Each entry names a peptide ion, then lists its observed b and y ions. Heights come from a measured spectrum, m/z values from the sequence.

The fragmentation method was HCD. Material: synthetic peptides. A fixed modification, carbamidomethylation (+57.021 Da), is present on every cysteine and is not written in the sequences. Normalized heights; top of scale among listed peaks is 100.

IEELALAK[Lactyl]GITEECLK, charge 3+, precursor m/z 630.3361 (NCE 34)
147.113	76 = y1
243.134	100 = b2
260.197	28 = y2
372.177	64 = b3
485.261	32 = b4
556.298	58 = b5
669.382	33 = b6
740.419	22 = b7
949.466	56 = y8

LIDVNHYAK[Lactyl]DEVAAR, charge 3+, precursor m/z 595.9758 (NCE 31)
175.119	27 = y1
208.634	1 = y4++
227.175	32 = b2
246.156	7 = y2
317.193	20 = y3
342.202	10 = b3
416.262	20 = y4
430.727	2 = y7++
441.271	1 = b4
463.740	1 = b8++
545.304	25 = y5
547.777	2 = y9++
555.314	1 = b5
563.798	1 = b9++
616.307	24 = y10++
621.312	3 = b10++
660.331	26 = y6
673.328	15 = y11++
685.833	1 = b11++
692.373	1 = b6
722.863	9 = y12++
735.367	1 = b12++
780.376	100 = y13++
836.918	21 = y14++
855.436	2 = b7
860.447	14 = y7
926.473	2 = b8
931.484	40 = y8
1094.548	29 = y9
1126.589	1 = b9
1231.607	5 = y10
1241.616	1 = b10
1345.650	1 = y11
1370.659	1 = b11
1469.727	1 = b12
1559.745	1 = y13

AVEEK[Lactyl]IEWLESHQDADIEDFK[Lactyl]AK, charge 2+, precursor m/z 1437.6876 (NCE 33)
147.113	42 = y1
171.113	33 = b2
218.150	48 = y2
300.155	26 = b3
418.266	88 = y3
429.198	33 = b4
565.334	73 = y4
629.314	100 = b5
680.361	43 = y5
742.398	46 = b6
809.404	42 = y6
871.441	38 = b7
922.488	43 = y7
1037.515	34 = y8
1057.520	25 = b8
1108.552	32 = y9
1223.579	41 = y10
1223.592	41 = y19++
1488.697	35 = y12
1575.729	31 = y13

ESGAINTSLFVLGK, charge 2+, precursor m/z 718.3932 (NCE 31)
147.113	48 = y1
204.134	57 = y2
274.103	44 = b3
317.218	79 = y3
345.140	50 = b4
382.239	1 = y7++
416.287	47 = y4
458.225	16 = b5
563.355	26 = y5
572.267	5 = b6
610.356	1 = y12++
676.439	19 = y6
760.347	1 = b8
763.471	33 = y7
864.519	47 = y8
873.431	1 = b9
978.562	100 = y9
1020.500	1 = b10
1091.646	36 = y10
1119.568	1 = b11
1162.683	1 = y11
1219.704	13 = y12
1289.674	1 = b13
1306.737	7 = y13

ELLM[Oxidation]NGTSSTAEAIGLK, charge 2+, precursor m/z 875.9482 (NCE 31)
147.113	71 = y1
243.134	100 = b2
260.197	30 = y2
317.218	68 = y3
356.218	21 = b3
430.302	21 = y4
445.253	6 = y9++
503.253	9 = b4
617.296	11 = b5
630.382	18 = y6
674.318	5 = b6
698.343	11 = y14++
754.885	5 = y15++
775.365	5 = b7
802.467	21 = y8
889.499	23 = y9
976.531	71 = y10
1077.579	16 = y11
1134.600	22 = y12
1248.643	12 = y13
1250.557	5 = b12
1395.678	5 = y14
1434.678	2 = b14
1508.762	4 = y15

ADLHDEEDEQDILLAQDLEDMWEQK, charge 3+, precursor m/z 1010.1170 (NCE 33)
147.113	16 = y1
275.171	8 = y2
404.214	11 = y3
437.214	13 = b4
527.702	10 = b9++
552.241	7 = b5
590.293	33 = y4
591.731	22 = b10++
649.244	83 = b11++
705.786	20 = b12++
721.334	19 = y5
810.326	22 = b7
836.361	28 = y6
925.353	27 = b8
965.403	21 = y7
1054.396	31 = b9
1078.487	18 = y8
1174.534	8 = y19++
1182.455	17 = b10
1193.514	44 = y9
1297.481	100 = b11
1321.573	13 = y10
1392.610	32 = y11
1410.566	46 = b12
1505.694	16 = y12
1523.650	30 = b13